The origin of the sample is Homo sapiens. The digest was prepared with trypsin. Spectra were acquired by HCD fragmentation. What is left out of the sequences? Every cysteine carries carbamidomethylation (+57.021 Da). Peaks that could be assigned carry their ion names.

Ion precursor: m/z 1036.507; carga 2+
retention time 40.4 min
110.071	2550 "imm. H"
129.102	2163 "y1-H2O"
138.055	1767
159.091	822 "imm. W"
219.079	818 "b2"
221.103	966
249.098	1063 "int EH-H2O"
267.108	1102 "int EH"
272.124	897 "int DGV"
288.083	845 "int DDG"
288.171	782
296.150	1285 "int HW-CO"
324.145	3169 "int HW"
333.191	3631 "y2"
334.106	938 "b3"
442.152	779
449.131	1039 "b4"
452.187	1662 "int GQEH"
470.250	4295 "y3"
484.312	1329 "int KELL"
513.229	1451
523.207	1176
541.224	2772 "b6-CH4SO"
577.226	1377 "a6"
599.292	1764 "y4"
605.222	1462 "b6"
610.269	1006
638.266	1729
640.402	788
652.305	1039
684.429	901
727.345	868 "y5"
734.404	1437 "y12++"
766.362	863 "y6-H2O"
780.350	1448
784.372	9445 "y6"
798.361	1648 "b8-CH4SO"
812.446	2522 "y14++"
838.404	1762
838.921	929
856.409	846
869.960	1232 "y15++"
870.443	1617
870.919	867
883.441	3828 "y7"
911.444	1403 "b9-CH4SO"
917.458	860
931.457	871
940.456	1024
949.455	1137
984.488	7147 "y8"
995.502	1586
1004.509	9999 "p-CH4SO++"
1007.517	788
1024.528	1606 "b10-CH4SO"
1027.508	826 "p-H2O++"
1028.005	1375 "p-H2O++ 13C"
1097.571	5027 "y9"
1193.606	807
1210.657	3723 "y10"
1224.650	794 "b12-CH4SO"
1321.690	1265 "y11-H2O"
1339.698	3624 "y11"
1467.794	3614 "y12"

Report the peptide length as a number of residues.
The peptide has 18 residues.

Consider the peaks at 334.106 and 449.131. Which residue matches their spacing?
The gap amounts to 115.025; the matching residue is aspartate (D) at residue mass 115.027.

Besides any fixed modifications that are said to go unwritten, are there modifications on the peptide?
Yes, list oxidation on M2.

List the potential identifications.
AM[+15.9949]DDGVKELLTVGQEHWK, 99%

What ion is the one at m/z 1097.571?
At m/z 1097.571: y9, corresponding to the last 9 residues (LTVGQEHWK), charge 1+.